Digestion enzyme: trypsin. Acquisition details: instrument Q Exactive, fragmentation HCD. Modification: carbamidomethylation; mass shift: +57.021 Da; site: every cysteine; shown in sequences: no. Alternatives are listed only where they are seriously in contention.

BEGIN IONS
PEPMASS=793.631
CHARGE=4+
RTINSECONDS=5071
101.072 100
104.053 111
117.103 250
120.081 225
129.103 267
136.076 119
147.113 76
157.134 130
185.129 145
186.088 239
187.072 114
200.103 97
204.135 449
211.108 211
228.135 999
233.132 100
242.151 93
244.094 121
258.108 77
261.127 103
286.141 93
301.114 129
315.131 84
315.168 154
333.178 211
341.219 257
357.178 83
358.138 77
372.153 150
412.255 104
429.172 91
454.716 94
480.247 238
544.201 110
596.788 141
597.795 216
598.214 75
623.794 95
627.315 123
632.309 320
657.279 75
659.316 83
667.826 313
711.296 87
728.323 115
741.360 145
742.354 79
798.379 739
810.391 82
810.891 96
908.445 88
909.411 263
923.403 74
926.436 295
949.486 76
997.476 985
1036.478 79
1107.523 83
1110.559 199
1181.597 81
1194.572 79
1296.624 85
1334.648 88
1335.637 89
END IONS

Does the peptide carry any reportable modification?
None.

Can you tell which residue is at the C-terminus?
K = lysine.

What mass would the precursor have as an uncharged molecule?
From (m/z − 1.00728) × 4 we get 3170.495 Da.

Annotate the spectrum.
147.113 = y1 +K; 204.135 = y2 +G; 333.178 = y3 +E; 480.247 = y4 +F; 627.315 = y5 +F; 741.360 = y6 +N; 798.379 = y7 +G; 926.436 = y8 +Q; 997.476 = y9 +A; 1110.559 = y10 +I; 1181.597 = y11 +A; 1296.624 = y12 +D; 228.135 = b2 +VQ; 341.219 = b3 +L; 412.255 = b4 +A; 949.486 = b8; 596.788 = b10++ +NE; 632.309 = b11++ +A; 1334.648 = b12 +A; 667.826 = b12++; 810.391 = b15++ +LGD; 129.103 = y1-H2O; 315.168 = y3-H2O; 909.411 = y8-NH3; 454.716 = y8-H2O++; 211.108 = b2-NH3; 623.794 = b11-NH3++; 659.316 = b12-NH3++; 157.134 = LA-CO internal; 185.129 = LA internal; 186.088 = AN internal; 187.072 = AD internal; 200.103 = AQ internal; 242.151 = QL internal; 244.094 = NE internal; 258.108 = ADA internal; 286.141 = LGD internal; 301.114 = DAN internal; 315.131 = NEA internal; 357.178 = ALGD internal; 358.138 = GDAN internal; 372.153 = DANA internal; 101.072 = Q immonium; 104.053 = M immonium; 120.081 = F immonium; 136.076 = Y immonium; 810.891 = b15++ isotope

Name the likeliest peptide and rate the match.
1. VQLADKYMNEAALGDANADAIAQGNFFEGK, probability 0.99

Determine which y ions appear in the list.
y1, y2, y3, y4, y5, y6, y7, y8, y9, y10, y11 and y12.